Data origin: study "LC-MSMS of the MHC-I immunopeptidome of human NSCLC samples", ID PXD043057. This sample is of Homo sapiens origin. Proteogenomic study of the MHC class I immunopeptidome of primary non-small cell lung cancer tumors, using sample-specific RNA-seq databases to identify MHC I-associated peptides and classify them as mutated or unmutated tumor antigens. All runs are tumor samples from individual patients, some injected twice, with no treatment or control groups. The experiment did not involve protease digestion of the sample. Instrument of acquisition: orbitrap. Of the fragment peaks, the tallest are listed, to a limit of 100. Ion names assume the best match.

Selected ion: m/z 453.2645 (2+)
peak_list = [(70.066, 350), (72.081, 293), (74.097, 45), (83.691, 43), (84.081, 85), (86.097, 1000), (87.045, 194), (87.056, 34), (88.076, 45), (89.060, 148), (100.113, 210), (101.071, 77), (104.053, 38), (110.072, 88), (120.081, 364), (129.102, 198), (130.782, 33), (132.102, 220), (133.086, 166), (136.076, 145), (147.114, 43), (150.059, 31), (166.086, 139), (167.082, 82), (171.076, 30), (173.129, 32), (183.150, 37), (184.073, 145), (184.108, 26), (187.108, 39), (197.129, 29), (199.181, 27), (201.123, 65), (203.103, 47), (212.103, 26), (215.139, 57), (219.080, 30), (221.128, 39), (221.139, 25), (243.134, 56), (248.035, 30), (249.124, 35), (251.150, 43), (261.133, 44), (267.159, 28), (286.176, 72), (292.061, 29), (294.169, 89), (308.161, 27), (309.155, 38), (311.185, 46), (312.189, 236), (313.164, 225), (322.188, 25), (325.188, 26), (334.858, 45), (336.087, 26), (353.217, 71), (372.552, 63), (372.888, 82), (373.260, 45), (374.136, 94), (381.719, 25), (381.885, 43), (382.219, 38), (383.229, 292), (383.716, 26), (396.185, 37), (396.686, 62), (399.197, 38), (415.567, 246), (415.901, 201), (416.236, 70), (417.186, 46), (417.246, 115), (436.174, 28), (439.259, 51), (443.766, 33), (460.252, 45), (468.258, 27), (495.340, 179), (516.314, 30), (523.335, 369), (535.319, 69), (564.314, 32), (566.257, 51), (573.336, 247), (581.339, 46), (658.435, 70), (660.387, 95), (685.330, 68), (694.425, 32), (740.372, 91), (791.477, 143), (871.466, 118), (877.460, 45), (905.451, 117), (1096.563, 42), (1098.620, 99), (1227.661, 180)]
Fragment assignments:
m/z 86.097: L/I immonium
m/z 70.066: P immonium
m/z 132.102: y(1)
m/z 791.477: y(7)
m/z 660.387: int PLLHAQ
m/z 110.072: H immonium
m/z 101.071: Q immonium
m/z 243.134: y(2)-NH3
m/z 581.339: y(5)
m/z 87.056: a(1)
m/z 694.425: y(6)
m/z 564.314: y(5)-NH3
m/z 308.161: b(3)-NH3
m/z 468.258: y(4)
m/z 212.103: b(2)
m/z 325.188: b(3)
m/z 184.108: a(2)
m/z 322.188: int LHA
Peptide call: NPLLHAQL - 99%
PTMs: none
Theoretical neutral mass: 904.5131 Da
Precursor error: +1.5 ppm
Explained intensity: 24%
Bonds covered: 5 of 7
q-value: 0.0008
From protein: Protein flightless-1 homolog (FLII, Q13045)
Residues the ladder does not order: H5-Q7